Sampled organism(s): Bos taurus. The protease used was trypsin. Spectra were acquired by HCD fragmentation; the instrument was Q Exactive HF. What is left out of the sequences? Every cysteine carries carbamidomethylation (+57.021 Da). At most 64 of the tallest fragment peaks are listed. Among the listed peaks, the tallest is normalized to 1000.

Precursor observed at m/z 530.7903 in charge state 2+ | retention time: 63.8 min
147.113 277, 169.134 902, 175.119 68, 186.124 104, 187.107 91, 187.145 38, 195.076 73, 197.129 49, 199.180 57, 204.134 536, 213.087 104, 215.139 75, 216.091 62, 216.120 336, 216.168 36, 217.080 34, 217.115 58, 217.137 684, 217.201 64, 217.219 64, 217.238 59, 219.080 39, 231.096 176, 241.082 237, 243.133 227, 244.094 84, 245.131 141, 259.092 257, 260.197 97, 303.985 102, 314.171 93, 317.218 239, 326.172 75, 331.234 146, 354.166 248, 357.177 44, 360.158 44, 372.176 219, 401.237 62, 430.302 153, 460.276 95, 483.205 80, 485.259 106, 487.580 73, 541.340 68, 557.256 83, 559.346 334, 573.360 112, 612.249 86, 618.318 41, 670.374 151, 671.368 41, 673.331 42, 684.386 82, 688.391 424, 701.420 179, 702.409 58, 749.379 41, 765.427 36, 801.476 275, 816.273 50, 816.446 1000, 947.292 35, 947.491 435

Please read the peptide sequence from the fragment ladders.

Since the precursor at m/z 530.7903 has charge 2+, its neutral mass is 1059.566 Da.

y series read C-terminus first; origin at water plus a proton (19.018):
y1 147.113: +128.095 = K
y2 260.197: +113.084 = L/I
y3 331.234: +71.037 = A
y4 460.276: +129.042 = E
y5 573.360: +113.084 = L/I
y6 701.420: +128.060 = Q
y7 816.446: +115.026 = D
y8 947.491: +131.045 = M
Subtracting the last y ion from MH+: 113.08 = L/I

Here is the b series, read from the N-terminus and starting from a proton (1.007):
b2 245.131: +244.124 = a gap that may be F + P, or L/I + M (this step gives no order)
b3 360.158: +115.027 = D

The sequence assigned to this spectrum is LMDQLEALK, and its computed mass is 1059.563 Da. The masses do not tell L from I, so that choice is not read from the ladders.

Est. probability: 99%
Matched peaks:
y1 +K: 147.11
y2 +L: 260.20
y3 +A: 331.23
y4 +E: 460.28
y5 +L: 573.36
y6 +Q: 701.42
y7 +D: 816.45
y8 +M: 947.49
b2 +LM: 245.13
b3 +D: 360.16
y6-NH3: 684.39
a2: 217.14
internal-LEA: 314.17
internal-DQL: 357.18